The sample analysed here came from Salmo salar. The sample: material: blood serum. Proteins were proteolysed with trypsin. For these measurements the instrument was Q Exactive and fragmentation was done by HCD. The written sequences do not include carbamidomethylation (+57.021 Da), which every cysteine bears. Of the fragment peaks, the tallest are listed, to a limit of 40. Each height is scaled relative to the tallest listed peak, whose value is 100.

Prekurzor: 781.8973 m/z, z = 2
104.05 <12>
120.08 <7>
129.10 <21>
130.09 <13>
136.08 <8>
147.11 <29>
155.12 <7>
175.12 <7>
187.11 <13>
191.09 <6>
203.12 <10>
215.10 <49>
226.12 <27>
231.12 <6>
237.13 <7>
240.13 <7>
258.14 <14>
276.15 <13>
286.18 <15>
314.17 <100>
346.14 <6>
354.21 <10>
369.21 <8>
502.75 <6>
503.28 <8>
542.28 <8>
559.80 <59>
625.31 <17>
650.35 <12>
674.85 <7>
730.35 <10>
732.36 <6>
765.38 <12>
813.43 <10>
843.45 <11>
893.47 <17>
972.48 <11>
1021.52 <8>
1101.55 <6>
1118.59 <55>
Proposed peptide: VDVMPQKDFNLEK - confident
Molecular formula: C69H111N17O22S
Calculated mass: 1561.7810 Da
Precursor error: -0.6 ppm
Share of listed intensity explained: 87%
Bond coverage: 11 of 12
Peptide ends: one end was not made by the enzyme
Residues the ladder does not order: N10-L11
Explained peaks:
104.05 <12> "imm(M)"
120.08 <7> "imm(F)"
129.10 <21> "y1-H2O+"
130.09 <13> "y1-NH3+"
136.08 <8> "?"
147.11 <29> "y1+"
155.12 <7> "?"
175.12 <7> "?"
187.11 <13> "a2+"
191.09 <6> "?"
203.12 <10> "int VM-CO"
215.10 <49> "b2+"
226.12 <27> "int PQ"
231.12 <6> "int VM"
237.13 <7> "?"
240.13 <7> "?"
258.14 <14> "y2-H2O+"
276.15 <13> "y2+"
286.18 <15> "a3+"
314.17 <100> "b3+"
346.14 <6> "int DVM"
354.21 <10> "int PQK"
369.21 <8> "?"
502.75 <6> "y8-NH3++"
503.28 <8> "y4+"
542.28 <8> "?"
559.80 <59> "y9++"
625.31 <17> "y10++"
650.35 <12> "y5+"
674.85 <7> "y11++"
730.35 <10> "int PQKDFN"
732.36 <6> "y12++"
765.38 <12> "y6+"
813.43 <10> "?"
843.45 <11> "?"
893.47 <17> "y7+"
972.48 <11> "?"
1021.52 <8> "y8+"
1101.55 <6> "y9-NH3+"
1118.59 <55> "y9+"